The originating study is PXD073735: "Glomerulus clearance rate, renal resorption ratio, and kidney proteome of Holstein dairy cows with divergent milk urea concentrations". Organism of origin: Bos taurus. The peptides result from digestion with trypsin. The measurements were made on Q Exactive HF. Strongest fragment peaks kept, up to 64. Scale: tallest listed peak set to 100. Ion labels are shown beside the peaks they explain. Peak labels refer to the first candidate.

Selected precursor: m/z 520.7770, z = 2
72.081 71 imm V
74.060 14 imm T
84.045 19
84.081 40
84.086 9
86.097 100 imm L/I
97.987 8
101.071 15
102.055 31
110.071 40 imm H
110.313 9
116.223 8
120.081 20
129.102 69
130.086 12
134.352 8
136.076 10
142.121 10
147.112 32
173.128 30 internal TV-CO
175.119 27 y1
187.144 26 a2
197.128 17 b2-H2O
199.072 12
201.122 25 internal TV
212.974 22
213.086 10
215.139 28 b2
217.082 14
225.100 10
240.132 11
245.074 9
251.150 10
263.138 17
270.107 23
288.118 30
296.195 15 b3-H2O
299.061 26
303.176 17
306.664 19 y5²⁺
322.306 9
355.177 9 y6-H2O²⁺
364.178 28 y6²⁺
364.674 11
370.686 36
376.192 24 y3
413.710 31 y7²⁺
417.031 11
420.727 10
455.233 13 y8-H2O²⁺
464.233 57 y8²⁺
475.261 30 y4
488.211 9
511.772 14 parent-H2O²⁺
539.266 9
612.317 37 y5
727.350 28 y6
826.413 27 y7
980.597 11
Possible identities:
  ITVDHVSNR (0.99)
PTMs: none | Chemical formula: C43H73N15O15 | Theoretical neutral mass: 1039.5411 Da | Share of listed intensity explained: 53% | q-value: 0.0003 | Species: Bos taurus